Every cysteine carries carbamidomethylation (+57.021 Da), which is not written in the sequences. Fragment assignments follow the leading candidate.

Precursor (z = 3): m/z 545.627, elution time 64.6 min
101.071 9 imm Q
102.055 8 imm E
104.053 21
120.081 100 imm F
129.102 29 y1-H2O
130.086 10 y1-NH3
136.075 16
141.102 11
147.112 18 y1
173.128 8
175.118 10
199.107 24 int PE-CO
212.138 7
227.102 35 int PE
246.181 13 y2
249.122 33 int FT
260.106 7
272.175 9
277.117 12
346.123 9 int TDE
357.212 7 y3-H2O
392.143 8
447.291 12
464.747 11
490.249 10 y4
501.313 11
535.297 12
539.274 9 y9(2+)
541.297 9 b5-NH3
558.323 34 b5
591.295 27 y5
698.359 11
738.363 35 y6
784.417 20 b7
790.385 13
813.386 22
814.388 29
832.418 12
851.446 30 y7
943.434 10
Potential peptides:
#1 KLSTQPELFTDEVK (prob. 0.99)
Modifications: none | Formula: C73H119N17O25 | Theoretical neutral mass: 1633.8563 Da | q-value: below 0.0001 | Source protein: Carbohydrate kinase PfkB domain-containing protein (AXG93_392s1070, A0A176WQ64) | Residues: 427-440 | Protein's organism: Marchantia polymorpha | Order taken from the database: K1-Q5, P6-E7, D11-E12
Likely also present: FEDYFVNR [z=2] - 175.118 (y1); 277.117 (b2); 392.143 (b3); 535.297 (y4); 698.359 (y5); 813.386 (y6)

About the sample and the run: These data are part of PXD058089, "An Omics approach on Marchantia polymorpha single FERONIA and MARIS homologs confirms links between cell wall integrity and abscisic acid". Sample species: Marchantia polymorpha. Experimental condition: run type: fraction series; material: thallus with rhizoids; pooled conditions: Tak-1, Tak-2, Mpfer-1, Mpmri-1; extract: strong cation exchange fractionation; fraction: SCX fraction 8. Protein cleavage by trypsin. MS/MS on Q Exactive Plus, fragmentation by HCD.